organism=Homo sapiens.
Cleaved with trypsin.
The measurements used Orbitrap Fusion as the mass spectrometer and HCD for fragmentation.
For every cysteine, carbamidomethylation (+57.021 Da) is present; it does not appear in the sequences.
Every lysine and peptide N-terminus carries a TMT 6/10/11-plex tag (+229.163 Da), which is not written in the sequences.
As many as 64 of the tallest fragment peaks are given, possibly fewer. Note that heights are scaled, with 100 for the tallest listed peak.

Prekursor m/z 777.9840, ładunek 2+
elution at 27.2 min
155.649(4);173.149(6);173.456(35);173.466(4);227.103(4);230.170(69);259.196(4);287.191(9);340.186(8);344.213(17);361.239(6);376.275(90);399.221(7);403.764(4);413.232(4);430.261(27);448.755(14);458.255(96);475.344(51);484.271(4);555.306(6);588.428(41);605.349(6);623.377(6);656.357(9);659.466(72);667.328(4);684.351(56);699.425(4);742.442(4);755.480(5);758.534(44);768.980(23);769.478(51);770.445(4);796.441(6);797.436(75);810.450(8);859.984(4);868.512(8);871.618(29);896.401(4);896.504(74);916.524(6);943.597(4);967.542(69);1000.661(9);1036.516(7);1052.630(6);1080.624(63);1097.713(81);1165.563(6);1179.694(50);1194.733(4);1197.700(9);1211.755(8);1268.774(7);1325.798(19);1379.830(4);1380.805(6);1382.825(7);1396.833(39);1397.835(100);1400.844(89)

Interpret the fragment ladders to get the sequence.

The precursor at m/z 777.9840 with charge 2+ has a neutral mass of 1553.953 Da.

y ladder from the C-terminus, baseline water + proton = 19.018:
y1 376.275: +357.257 = K(+229.16)
y2 475.344: +99.069 = V
y3 588.428: +113.084 = L/I
y4 659.466: +71.038 = A
y5 758.534: +99.068 = V
y6 871.618: +113.084 = L/I
y7 1000.661: +129.043 = E
y8 1097.713: +97.052 = P
y9 1211.755: +114.042 = N
y10 1268.774: +57.019 = G
Beyond the last y ion, up to the whole peptide (MH+): 286.19 = G with the terminal +229.16

b ladder, starting at 1.007 for a proton, read from the N-terminus:
b1 287.191: +286.184 = G with the terminal +229.16
b2 344.213: +57.022 = G
b3 458.255: +114.042 = N
b4 555.306: +97.051 = P
b5 684.351: +129.045 = E
b6 797.436: +113.085 = L/I
b7 896.504: +99.068 = V
b8 967.542: +71.038 = A
b9 1080.624: +113.082 = L/I
b10 1179.694: +99.070 = V
Going from the last b ion to the whole peptide (MH+ minus water): 357.26 = K(+229.16)

Calculated mass 1553.955 Da; matched peptide GGNPELVALVK. These steps cannot tell L from I.

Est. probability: 0.99
Ion assignments: internal PE 227.10, tag ion 230.17, a1 259.20, b1 287.19, internal PEL 340.19, b2 344.21, y1 376.28, a3 430.26, b3 458.26, y2 475.34, b4 555.31, y3 588.43, internal PELVAL 623.38, a5 656.36, y4 659.47, b5-NH3 667.33, b5 684.35, y5 758.53, precursor-H2O++ 768.98, precursor-NH3++ 769.48, b6 797.44, a7 868.51, y6 871.62, b7 896.50, b8 967.54, y7 1000.66, a9 1052.63, b9 1080.62, y8 1097.71, b10 1179.69, y9-NH3 1194.73, y9 1211.76, y10 1268.77